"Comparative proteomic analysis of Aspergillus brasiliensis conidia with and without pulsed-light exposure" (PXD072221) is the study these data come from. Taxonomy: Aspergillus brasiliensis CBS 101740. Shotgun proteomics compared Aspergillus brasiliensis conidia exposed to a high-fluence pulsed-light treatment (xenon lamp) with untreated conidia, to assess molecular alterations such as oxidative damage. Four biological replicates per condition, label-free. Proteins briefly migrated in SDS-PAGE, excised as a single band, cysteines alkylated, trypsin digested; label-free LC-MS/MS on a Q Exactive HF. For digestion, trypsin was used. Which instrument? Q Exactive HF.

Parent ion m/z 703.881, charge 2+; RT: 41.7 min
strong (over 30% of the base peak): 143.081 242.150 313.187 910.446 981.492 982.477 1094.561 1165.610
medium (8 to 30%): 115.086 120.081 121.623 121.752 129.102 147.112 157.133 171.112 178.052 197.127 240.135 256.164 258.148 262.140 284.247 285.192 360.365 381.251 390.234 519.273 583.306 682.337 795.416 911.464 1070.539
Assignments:
147.11  y1
262.14  y2
390.23  y3
519.27  y4
682.34  y5
795.42  y6
910.45  y7
981.49  y8
1094.56  y9
1165.61  y10
583.31  y10++
143.08  b2
242.15  b3
313.19  b4
129.10  y1-H2O
115.09  a2
285.19  a4
171.11  internal AV
256.16  internal ALA
Candidate sequences:
  AAVALADLYEKDK	99%
Formula: C63H103N15O21
Matched intensity: 76%
Cleavages seen: 11 of 12
Taxon: Aspergillus brasiliensis
Order taken from the database: none